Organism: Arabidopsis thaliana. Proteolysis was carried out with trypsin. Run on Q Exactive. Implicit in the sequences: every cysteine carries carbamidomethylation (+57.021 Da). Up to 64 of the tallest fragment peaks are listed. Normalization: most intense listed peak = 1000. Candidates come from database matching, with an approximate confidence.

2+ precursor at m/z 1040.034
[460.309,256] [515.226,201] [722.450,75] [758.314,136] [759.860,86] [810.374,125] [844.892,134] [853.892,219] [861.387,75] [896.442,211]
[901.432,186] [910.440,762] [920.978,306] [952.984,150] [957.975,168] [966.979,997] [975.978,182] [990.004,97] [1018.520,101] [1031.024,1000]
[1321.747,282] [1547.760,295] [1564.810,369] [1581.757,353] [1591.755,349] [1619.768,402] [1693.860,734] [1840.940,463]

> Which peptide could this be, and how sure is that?
THFEAGDDRAKEYVSLLK
Probability: 0.99

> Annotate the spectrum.
460.309: y4, 515.226: b4, 722.450: y6, 758.314: b7, 810.374: b14++, 844.892: b15-H2O++, 853.892: b15++, 901.432: b16-H2O++, 910.440: b16++, 920.978: y16++, 957.975: b17-H2O++, 966.979: b17++, 1031.024: prec-H2O++, 1321.747: y11, 1564.810: y14, 1591.755: a14, 1619.768: b14, 1693.860: y15, 1840.940: y16

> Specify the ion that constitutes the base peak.
You are looking at prec-H2O++ at m/z 1031.024, which corresponds to the whole peptide after loss of water.